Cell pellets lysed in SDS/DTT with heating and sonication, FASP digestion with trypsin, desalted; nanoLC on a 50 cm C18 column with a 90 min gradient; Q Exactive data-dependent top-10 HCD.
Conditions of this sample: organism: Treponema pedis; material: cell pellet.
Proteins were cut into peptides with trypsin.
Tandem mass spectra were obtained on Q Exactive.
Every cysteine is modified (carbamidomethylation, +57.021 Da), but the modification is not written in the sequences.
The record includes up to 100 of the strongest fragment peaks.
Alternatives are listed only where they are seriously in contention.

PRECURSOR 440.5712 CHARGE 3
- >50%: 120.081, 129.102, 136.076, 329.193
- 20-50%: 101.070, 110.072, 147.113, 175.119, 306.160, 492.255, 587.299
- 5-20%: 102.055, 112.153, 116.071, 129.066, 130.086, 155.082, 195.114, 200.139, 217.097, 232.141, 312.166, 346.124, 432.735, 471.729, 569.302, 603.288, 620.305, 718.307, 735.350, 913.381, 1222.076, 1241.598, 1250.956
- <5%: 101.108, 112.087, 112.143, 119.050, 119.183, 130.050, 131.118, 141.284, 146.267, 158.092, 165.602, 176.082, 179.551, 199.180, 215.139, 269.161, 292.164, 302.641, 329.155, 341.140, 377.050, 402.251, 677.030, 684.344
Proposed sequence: KIESELQYPGR (0.99)
Modifications: none | Formula: C58H94N16O19 | Monoisotopic mass: 1318.6881 Da | Matched intensity: 48% | Bond coverage: 6 of 10 | Protein match: Ribonuclease Y (rny, S6A3K1) | Position in protein: 483-493
Fragment assignments: 101.070 is Q immonium, 101.108 is a1, 102.055 is E immonium, 112.087 is R-NH3 immonium, 136.076 is Y immonium, 155.082 is int PG, 158.092 is y1-NH3, 175.119 is y1, 232.141 is y2, 312.166 is y3-NH3, 329.193 is y3, 346.124 is int ESE, 492.255 is y4, 569.302 is b5-H2O, 587.299 is b5, 603.288 is y5-NH3, 620.305 is y5